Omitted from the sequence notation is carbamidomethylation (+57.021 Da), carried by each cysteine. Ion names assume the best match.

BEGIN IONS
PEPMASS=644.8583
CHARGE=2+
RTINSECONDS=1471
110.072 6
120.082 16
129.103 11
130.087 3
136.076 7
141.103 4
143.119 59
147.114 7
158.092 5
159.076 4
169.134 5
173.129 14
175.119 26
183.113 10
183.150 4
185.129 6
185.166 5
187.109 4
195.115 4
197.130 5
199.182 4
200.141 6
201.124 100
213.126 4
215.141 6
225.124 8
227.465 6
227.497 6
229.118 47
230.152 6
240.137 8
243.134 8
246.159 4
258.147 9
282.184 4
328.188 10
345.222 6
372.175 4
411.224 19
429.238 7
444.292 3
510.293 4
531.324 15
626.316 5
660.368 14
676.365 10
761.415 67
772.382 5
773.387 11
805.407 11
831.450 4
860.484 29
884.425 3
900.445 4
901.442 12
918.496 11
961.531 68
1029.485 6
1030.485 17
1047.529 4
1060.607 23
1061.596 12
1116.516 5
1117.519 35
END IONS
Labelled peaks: y1 at 175.119 | y2 at 246.159 | y3 at 345.222 | y4 at 444.292 | y5 at 531.324 | y6 at 660.368 | y7 at 761.415 | y8 at 860.484 | y9 at 961.531 | y10 at 1060.607 | b2 at 229.118 | b3 at 328.188 | b4 at 429.238 | y1-NH3 at 158.092 | b4-H2O at 411.224 | b5-H2O at 510.293 | a2 at 201.124 | SV internal at 187.109
Candidate peptides:
- DIVTVTESVVAR - high, 99%
Modified residues: none
Chemical formula: C55H97N15O20
Calculated monoisotopic mass: 1287.7034 Da
Precursor mass error: -1.1 ppm
Matched intensity: 53%
Bonds covered: 10 of 11
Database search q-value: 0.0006
Neutral mass: 1287.702 Da
Order taken from the database: D1-I2

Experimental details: Proteolytic enzyme: trypsin. How were the spectra acquired? On Q Exactive HF, using HCD.